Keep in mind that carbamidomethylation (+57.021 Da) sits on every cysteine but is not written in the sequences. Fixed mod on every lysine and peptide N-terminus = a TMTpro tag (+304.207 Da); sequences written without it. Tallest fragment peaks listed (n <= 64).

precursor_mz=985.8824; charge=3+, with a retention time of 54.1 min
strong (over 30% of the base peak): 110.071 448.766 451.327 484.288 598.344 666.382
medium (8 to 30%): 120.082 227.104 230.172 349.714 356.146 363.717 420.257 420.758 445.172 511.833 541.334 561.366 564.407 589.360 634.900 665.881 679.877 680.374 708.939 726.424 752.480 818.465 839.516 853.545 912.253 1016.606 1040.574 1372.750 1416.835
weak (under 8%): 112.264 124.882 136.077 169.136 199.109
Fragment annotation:
451.327  y1
564.407  y2
752.480  y4
853.545  y5
1016.606  y6
589.360  b3
726.424  b4
363.717  b4^2
839.516  b5
420.257  b5^2
448.766  b6^2
484.288  b7^2
598.344  b9^2
679.877  b10^2
561.366  a3
199.109  PE-28 internal
227.104  PE internal
356.146  PEE internal
110.071  H immonium
136.077  Y immonium
680.374  b10^2+i
Possible peptides:
1) VGQHLGALDYLLPEEYTSTLK (prob. 0.99)
Theoretical neutral mass: 2954.6250 Da; Bonds covered: 12 of 20; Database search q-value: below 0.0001; Protein: AarF domain-containing protein kinase 1 (Adck1, Q9D0L4); Position in protein: 96-116; Taxon: Mus musculus; Order not fixed by the main ion series: V1-Q3, L8-D9, L11-E15, S18-T19

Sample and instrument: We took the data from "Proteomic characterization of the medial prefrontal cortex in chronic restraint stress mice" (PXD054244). The material is from Mus musculus. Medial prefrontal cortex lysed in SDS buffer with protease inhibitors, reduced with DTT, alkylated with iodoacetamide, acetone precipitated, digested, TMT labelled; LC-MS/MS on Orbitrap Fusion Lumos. Conditions of this sample: material: medial prefrontal cortex. The digestion used trypsin. The instrument used was Orbitrap Fusion Lumos.